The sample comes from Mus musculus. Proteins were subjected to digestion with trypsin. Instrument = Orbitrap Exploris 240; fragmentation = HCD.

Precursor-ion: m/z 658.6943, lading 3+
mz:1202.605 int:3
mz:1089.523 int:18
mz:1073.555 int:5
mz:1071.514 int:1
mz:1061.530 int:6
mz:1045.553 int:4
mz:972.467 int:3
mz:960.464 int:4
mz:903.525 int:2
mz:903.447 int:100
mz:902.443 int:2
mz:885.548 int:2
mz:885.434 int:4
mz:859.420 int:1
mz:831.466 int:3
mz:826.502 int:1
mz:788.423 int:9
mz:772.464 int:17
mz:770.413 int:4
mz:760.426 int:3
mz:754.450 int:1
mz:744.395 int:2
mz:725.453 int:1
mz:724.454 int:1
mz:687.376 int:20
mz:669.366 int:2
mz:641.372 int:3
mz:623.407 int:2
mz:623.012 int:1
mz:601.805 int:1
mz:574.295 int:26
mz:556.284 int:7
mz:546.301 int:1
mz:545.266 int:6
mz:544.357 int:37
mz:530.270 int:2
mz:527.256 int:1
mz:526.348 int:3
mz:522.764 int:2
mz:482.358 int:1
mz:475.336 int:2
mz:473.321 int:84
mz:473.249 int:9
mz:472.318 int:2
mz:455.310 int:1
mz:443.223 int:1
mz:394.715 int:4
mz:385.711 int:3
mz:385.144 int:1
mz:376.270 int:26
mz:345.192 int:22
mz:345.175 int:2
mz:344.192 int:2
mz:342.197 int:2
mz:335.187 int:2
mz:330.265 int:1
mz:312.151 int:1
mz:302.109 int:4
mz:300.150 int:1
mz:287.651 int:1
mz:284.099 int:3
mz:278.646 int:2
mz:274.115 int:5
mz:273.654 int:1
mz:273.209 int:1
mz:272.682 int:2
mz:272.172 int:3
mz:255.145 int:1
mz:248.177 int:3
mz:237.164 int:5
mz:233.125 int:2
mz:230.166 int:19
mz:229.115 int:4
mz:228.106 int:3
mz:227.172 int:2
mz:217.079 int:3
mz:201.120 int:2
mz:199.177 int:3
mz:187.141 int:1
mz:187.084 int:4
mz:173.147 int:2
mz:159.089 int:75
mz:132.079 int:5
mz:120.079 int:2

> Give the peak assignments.
imm. W = 159.089, internal-LL-CO = 199.177, internal-LD-CO = 201.120, internal-TD = 217.079, internal-LL = 227.172, internal-LD = 229.115, tag ion = 230.166, y2(2+) = 237.164, y3(2+) = 272.682, internal-DW-CO = 274.115, internal-LDA = 300.150, internal-DW = 302.109, internal-LLD = 342.197, b1 = 345.192, y1 = 376.270, y2-H2O = 455.310, b2 = 473.249, y2 = 473.321, y3-H2O = 526.348, y3 = 544.357, a3 = 546.301, b3-H2O = 556.284, b3 = 574.295, y4-H2O = 641.372, b4-H2O = 669.366, b4 = 687.376, y5-H2O = 754.450, a5 = 760.426, b5-H2O = 770.413, y5 = 772.464, b5 = 788.423, b6-H2O = 885.434, y6 = 885.548, b6 = 903.447, a7 = 1061.530, b7-H2O = 1071.514, b7 = 1089.523, b8 = 1202.605

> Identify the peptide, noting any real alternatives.
(+229.16)-N(+0.98)QTLTDWLLDAPK(+229.16) (very strong, 99%)

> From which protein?
Synaptojanin-1 (Synj1, Q8CHC4), residues 555 to 567.

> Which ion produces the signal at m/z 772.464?
m/z 772.464 = y5; the last 5 residues (LDAPK), charge 1+.

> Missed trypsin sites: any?
Missed sites: 0.

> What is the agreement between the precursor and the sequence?
Calculated m/z: 658.7031; error: -13.4 ppm.